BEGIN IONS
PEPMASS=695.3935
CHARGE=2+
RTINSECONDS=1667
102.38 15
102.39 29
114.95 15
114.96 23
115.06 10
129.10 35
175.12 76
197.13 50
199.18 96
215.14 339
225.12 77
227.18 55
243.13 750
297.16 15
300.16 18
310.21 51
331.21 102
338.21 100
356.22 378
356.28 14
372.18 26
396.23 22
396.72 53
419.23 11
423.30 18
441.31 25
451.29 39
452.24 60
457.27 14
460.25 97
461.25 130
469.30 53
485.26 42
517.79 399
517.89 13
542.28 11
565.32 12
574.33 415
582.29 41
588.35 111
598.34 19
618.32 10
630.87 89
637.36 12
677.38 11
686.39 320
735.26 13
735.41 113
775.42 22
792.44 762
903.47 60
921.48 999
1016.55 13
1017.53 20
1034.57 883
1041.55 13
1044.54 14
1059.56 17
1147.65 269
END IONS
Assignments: 175.12 y1 +R, 331.21 y3 +GV, 460.25 y4 +E, 588.35 y5 +K, 735.41 y6 +F, 792.44 y7 +G, 396.72 y7++, 921.48 y8 +E, 461.25 y8++, 1034.57 y9 +I, 517.79 y9++, 1147.65 y10 +I, 574.33 y10++, 630.87 y11++ +L, 243.13 b2 +EL, 356.22 b3 +I, 469.30 b4 +I, 598.34 b5 +E, 775.42 y7-NH3, 903.47 y8-H2O, 452.24 y8-H2O++, 1016.55 y9-H2O, 1017.53 y9-NH3, 565.32 y10-H2O++, 225.12 b2-H2O, 338.21 b3-H2O, 451.29 b4-H2O, 637.36 b6-H2O, 215.14 a2, 441.31 a4, 686.39 precursor-H2O++, 199.18 LI-CO internal, 227.18 LI internal, 300.16 IEG internal
Best match: ELIIEGFKEGVR (confident)
PTMs: none
Calculated monoisotopic mass: 1388.7664 Da
Mass error: +4.4 ppm
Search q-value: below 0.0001
From protein: Elongation factor 2 (fusA, Q6LXI2)
Species: Methanococcus maripaludis
Observed mass: 1388.772 Da

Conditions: The study covers Nitratidesulfovibrio vulgaris str. Hildenborough and Methanococcus maripaludis S2. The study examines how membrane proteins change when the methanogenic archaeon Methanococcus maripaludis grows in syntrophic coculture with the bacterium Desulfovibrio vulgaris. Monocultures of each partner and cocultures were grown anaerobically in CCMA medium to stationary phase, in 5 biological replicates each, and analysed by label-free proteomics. Digested with trypsin. The peptide ions were fragmented by HCD; the mass spectrometer was Orbitrap Exploris 480.